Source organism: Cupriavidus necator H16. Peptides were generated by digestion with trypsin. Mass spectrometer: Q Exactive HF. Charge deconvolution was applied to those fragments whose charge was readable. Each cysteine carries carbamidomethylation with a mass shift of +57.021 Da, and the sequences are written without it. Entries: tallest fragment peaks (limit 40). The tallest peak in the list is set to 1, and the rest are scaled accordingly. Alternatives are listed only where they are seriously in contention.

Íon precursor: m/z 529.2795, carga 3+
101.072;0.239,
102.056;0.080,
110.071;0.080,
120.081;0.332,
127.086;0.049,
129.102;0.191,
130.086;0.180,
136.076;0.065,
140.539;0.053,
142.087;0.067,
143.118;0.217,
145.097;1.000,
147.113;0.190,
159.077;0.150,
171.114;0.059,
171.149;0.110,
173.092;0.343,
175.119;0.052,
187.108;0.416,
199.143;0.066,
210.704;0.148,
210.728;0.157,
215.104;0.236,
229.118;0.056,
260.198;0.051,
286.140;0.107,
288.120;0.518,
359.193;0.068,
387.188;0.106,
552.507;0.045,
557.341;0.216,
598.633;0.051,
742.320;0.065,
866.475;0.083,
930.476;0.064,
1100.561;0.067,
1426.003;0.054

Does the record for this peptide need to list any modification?
Yes, report oxidation on M10.

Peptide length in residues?
15 amino acid residues.

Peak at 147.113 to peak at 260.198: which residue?
The distance between the peaks is 113.085, which fits the residue mass of leucine or isoleucine (L/I), 113.084.

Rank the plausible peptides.
TADVVGLDTM(ox)AHVIK, 99%

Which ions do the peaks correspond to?
  147.11 y1
  260.20 y2
  930.48 y8
  173.09 b2
  288.12 b3
  387.19 b4
  129.10 y1-H2O
  130.09 y1-NH3
  866.48 y8-CH4SO
  145.10 a2
  359.19 a4
  143.12 GL-CO internal
  171.11 GL internal
  171.15 VV-CO internal
  187.11 DV-CO internal
  199.14 VV internal
  215.10 DV internal
  229.12 LD internal
  286.14 ADV internal
  110.07 immonium H